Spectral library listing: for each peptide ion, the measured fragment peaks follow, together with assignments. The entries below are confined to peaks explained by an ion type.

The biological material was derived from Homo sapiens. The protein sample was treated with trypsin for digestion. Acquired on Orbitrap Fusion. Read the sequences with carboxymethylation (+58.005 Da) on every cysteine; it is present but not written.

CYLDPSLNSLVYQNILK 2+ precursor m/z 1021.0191
147.114	8 "y1"
297.092	100 "a2"
315.168	10 "int(SLN)"
325.087	80 "b2"
412.221	11 "int(PSLN)"
487.331	10 "y4"
553.203	12 "b4"
615.391	12 "y5"
744.927	12 "y13 2+"
778.451	34 "y6"
877.520	28 "y7"
1077.632	15 "y9"
1191.688	18 "y10"
1192.691	20 "y10 isotope"
1488.844	27 "y13"
ID confidence: 99%